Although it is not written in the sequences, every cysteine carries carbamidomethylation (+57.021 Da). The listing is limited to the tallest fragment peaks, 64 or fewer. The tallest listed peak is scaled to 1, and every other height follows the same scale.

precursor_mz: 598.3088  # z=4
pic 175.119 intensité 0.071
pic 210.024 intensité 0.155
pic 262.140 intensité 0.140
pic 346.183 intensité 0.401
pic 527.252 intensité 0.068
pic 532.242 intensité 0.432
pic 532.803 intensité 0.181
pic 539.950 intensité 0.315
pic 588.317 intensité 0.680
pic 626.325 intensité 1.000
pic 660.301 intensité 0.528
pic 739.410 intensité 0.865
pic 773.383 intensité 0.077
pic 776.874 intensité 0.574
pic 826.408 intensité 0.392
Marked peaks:
175.119,y1
346.183,y3
527.252,b5
532.242,y5
539.950,b15^3
626.325,b6
660.301,y6
739.410,b7
773.383,y7
776.874,y14^2
826.408,y15^2
Putative peptide: DRAPSVLVAEKGHQEIQADGNR
ID confidence: strong, 90%
Not ruled out: none in contention
Molecular formula: C99H164N34O35
Monoisotopic mass: 2389.2098 Da
Explained intensity: 80%
Backbone bonds with an ion: 9 of 21
From protein: Lipopolysaccharide export system permease protein LptF (PP_0982, Q88P71)
Observed mass: 2389.206 Da

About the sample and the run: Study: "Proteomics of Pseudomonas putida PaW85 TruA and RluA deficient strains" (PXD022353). The sample was obtained from Pseudomonas putida KT2440. Conditions of this sample: strain: PaW85 (KT2440 isogenic); material: whole cells; genotype: truA deletion; medium: M9 glucose + casamino acids; time: mid-log phase. The proteins had been digested by trypsin. MS/MS acquired on LTQ Orbitrap XL.